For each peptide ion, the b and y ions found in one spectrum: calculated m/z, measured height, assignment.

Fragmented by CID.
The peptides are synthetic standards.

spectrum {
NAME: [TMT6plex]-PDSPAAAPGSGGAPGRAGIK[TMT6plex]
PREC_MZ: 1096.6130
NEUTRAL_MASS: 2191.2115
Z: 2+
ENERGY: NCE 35
376.276 (30) = y_1
442.250 (500) = b_2
529.282 (120) = b_3
546.381 (30) = y_3
617.418 (40) = y_4
626.335 (20) = b_4
677.394 (130) = y_13++
697.372 (170) = b_5
712.912 (50) = y_14++
748.431 (30) = y_15++
768.409 (370) = b_6
773.519 (20) = y_5
783.949 (20) = y_16++
788.407 (40) = b_16++
823.926 (20) = b_17++
830.541 (20) = y_6
832.476 (130) = y_17++
839.446 (460) = b_7
852.437 (40) = b_18++
875.992 (999) = y_18++
908.979 (80) = b_19++
927.594 (220) = y_7
933.505 (10) = y_19++
936.499 (20) = b_8
993.520 (20) = b_9
998.631 (30) = y_8
1055.652 (70) = y_9
1080.552 (20) = b_10
1112.674 (60) = y_10
1137.574 (20) = b_11
1194.595 (40) = b_12
1199.706 (50) = y_11
1256.727 (50) = y_12
1265.632 (110) = b_13
1353.780 (889) = y_13
1424.817 (240) = y_14
1495.854 (100) = y_15
1566.891 (30) = y_16
1575.808 (20) = b_16
1646.845 (20) = b_17
1663.944 (200) = y_17
1750.976 (480) = y_18
1816.950 (20) = b_19
1866.003 (20) = y_19
}

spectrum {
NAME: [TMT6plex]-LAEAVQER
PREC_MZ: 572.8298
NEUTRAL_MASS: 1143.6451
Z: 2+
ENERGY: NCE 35
175.119 (296) = y_1
301.666 (20) = y_5++
304.162 (61) = y_2
343.254 (520) = b_1
366.188 (10) = y_6++
401.706 (51) = y_7++
414.291 (316) = b_2
432.220 (122) = y_3
531.289 (133) = y_4
543.334 (999) = b_3
602.326 (764) = y_5
614.371 (560) = b_4
713.440 (948) = b_5
731.368 (255) = y_6
802.405 (897) = y_7
841.498 (479) = b_6
970.541 (897) = b_7
}

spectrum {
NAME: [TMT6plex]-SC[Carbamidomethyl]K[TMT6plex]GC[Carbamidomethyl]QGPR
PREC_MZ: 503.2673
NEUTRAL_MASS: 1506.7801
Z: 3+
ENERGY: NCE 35
175.119 (210) = y_1
229.130 (53) = y_4++
272.172 (118) = y_2
309.145 (13) = y_5++
317.202 (79) = b_1
329.193 (92) = y_3
337.656 (26) = y_6++
417.749 (237) = b_3++
446.260 (289) = b_4++
457.252 (171) = y_4
477.233 (184) = b_2
516.285 (118) = y_7++
526.275 (289) = b_5++
590.304 (736) = b_6++
596.300 (329) = y_8++
617.282 (79) = y_5
618.815 (999) = b_7++
667.341 (539) = b_8++
674.304 (131) = y_6
891.512 (13) = b_4
}

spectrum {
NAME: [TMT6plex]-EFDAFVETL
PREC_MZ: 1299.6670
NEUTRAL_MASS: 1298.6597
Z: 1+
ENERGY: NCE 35
506.281 (60) = b_2
621.308 (719) = b_3
692.345 (340) = b_4
839.414 (829) = b_5
938.482 (799) = b_6
1067.525 (999) = b_7
1168.572 (519) = b_8
}

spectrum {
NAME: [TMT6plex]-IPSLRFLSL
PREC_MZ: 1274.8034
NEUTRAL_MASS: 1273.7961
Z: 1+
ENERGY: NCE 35
479.286 (10) = y_4
527.339 (110) = b_3
635.388 (150) = y_5
640.423 (190) = b_4
748.472 (190) = y_6
796.524 (609) = b_5
835.504 (30) = y_7
932.556 (899) = y_8
943.593 (200) = b_6
1056.677 (340) = b_7
1143.709 (999) = b_8
}

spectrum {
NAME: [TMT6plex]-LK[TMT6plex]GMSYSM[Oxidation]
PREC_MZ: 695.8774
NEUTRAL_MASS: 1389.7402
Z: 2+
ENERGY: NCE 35
253.085 (50) = y_2
343.254 (100) = b_1
416.149 (30) = y_3
444.791 (130) = b_4++
488.307 (210) = b_5++
503.181 (30) = y_4
524.754 (10) = y_7++
569.838 (669) = b_6++
613.354 (999) = b_7++
634.221 (30) = y_5
700.512 (40) = b_2
757.534 (30) = b_3
888.574 (100) = b_4
975.606 (80) = b_5
1048.500 (90) = y_7
1138.669 (100) = b_6
1225.702 (70) = b_7
}

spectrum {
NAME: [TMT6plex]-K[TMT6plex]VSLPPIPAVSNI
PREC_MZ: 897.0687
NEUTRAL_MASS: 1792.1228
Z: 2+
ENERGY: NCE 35
432.245 (10) = y_4
540.863 (20) = b_6++
587.428 (60) = b_1
597.405 (350) = b_7++
600.335 (420) = y_6
645.931 (50) = b_8++
681.450 (410) = b_9++
686.497 (60) = b_2
730.984 (450) = b_10++
773.529 (130) = b_3
774.500 (220) = b_11++
810.472 (20) = y_8
831.521 (500) = b_12++
886.613 (490) = b_4
907.525 (480) = y_9
983.665 (30) = b_5
1020.609 (20) = y_10
1107.641 (10) = y_11
1193.802 (999) = b_7
1361.892 (40) = b_9
1460.960 (30) = b_10
}

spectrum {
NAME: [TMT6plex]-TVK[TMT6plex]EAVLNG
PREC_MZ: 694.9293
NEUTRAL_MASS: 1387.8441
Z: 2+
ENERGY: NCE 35
303.166 (13) = y_3
331.218 (25) = b_1
430.286 (13) = b_2
458.797 (266) = b_4++
480.290 (38) = y_7++
494.316 (468) = b_5++
529.824 (190) = y_8++
543.850 (999) = b_6++
600.392 (961) = b_7++
602.314 (25) = y_6
657.413 (771) = b_8++
787.544 (38) = b_3
916.587 (38) = b_4
959.572 (51) = y_7
987.624 (25) = b_5
1058.641 (25) = y_8
1086.692 (63) = b_6
1199.776 (13) = b_7
}

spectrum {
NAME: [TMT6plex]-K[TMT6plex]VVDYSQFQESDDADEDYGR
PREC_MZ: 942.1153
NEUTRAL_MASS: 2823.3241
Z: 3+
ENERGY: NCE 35
343.752 (166) = b_2++
377.654 (69) = y_6++
393.286 (83) = b_3++
395.204 (444) = y_3
450.800 (999) = b_4++
510.231 (166) = y_4
528.199 (69) = y_9++
532.331 (83) = b_5++
571.715 (55) = y_10++
575.847 (139) = b_6++
587.428 (97) = b_1
636.237 (28) = y_11++
639.877 (958) = b_7++
686.497 (97) = b_2
700.266 (69) = y_12++
713.411 (611) = b_8++
754.300 (250) = y_6
773.800 (55) = y_13++
785.565 (125) = b_3
825.337 (416) = y_7
837.829 (55) = y_14++
841.961 (888) = b_10++
885.477 (500) = b_11++
900.592 (527) = b_4
962.877 (55) = y_16++
1000.504 (638) = b_13++
1020.391 (28) = y_17++
1036.023 (97) = b_14++
1055.391 (291) = y_9
1063.655 (139) = b_5
1069.925 (14) = y_18++
1093.536 (444) = b_15++
1119.459 (55) = y_19++
1142.423 (458) = y_10
1150.687 (125) = b_6
1158.058 (69) = b_16++
1215.571 (583) = b_17++
1271.466 (305) = y_11
1278.746 (208) = b_7
1297.103 (42) = b_18++
1325.614 (250) = b_19++
1399.524 (139) = y_12
1425.814 (97) = b_8
1546.593 (111) = y_13
1553.873 (42) = b_9
1674.651 (28) = y_14
1682.915 (14) = b_10
1761.683 (14) = y_15
1924.747 (97) = y_16
}

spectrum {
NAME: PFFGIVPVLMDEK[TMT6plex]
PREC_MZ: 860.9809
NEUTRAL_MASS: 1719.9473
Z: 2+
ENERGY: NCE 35
376.276 (40) = y_1
392.197 (40) = b_3
449.218 (80) = b_4
505.318 (50) = y_2
530.799 (30) = y_7++
562.302 (280) = b_5
580.333 (10) = y_8++
620.345 (40) = y_3
661.371 (460) = b_6
738.920 (30) = y_11++
751.386 (70) = y_4
758.424 (20) = b_7
963.538 (20) = y_6
970.576 (40) = b_9
1060.591 (999) = y_7
1101.617 (20) = b_10
1159.659 (230) = y_8
1216.643 (10) = b_11
1272.744 (20) = y_9
1329.765 (30) = y_10
1476.833 (10) = y_11
}

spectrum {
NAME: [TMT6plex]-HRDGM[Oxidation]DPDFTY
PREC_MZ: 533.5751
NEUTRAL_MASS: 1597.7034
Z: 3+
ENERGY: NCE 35
182.081 (150) = y_1
283.129 (100) = y_2
430.197 (20) = y_3
479.224 (140) = b_6++
585.264 (80) = b_8++
642.277 (20) = y_5
658.798 (360) = b_9++
709.322 (999) = b_10++
}

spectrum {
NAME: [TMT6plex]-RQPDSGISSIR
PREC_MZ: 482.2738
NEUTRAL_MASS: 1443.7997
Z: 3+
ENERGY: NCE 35
175.119 (50) = y_1
193.639 (20) = b_1++
257.669 (50) = b_2++
363.708 (999) = b_4++
375.235 (20) = y_3
386.271 (30) = b_1
407.224 (30) = b_5++
435.735 (40) = b_6++
462.267 (130) = y_4
466.246 (30) = y_9++
492.277 (20) = b_7++
535.793 (50) = b_8++
575.351 (30) = y_5
579.309 (130) = b_9++
632.373 (60) = y_6
635.851 (120) = b_10++
719.405 (400) = y_7
931.484 (30) = y_9
}

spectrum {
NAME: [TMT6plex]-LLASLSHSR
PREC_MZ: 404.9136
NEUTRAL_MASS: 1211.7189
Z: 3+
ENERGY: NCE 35
131.579 (10) = y_2++
175.119 (70) = y_1
200.109 (160) = y_3++
243.625 (320) = y_4++
262.151 (200) = y_2
300.167 (190) = y_5++
343.254 (200) = b_1
379.201 (40) = y_7++
456.338 (180) = b_2
476.295 (70) = b_7++
486.242 (999) = y_4
519.811 (50) = b_8++
527.375 (340) = b_3
599.326 (100) = y_5
614.407 (619) = b_4
686.358 (60) = y_6
727.492 (140) = b_5
814.524 (90) = b_6
}

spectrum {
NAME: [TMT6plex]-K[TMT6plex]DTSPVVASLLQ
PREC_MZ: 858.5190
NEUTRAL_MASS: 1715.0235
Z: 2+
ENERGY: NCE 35
260.160 (16) = y_2
543.832 (190) = b_6++
587.428 (32) = b_1
593.366 (396) = b_7++
628.884 (396) = b_8++
630.382 (16) = y_6
672.400 (698) = b_9++
702.455 (127) = b_2
729.451 (999) = y_7
785.484 (856) = b_11++
803.503 (32) = b_3
826.503 (48) = y_8
890.535 (79) = b_4
1086.656 (127) = b_6
1185.724 (159) = b_7
1256.761 (127) = b_8
1343.793 (48) = b_9
1456.878 (63) = b_10
1569.962 (32) = b_11
}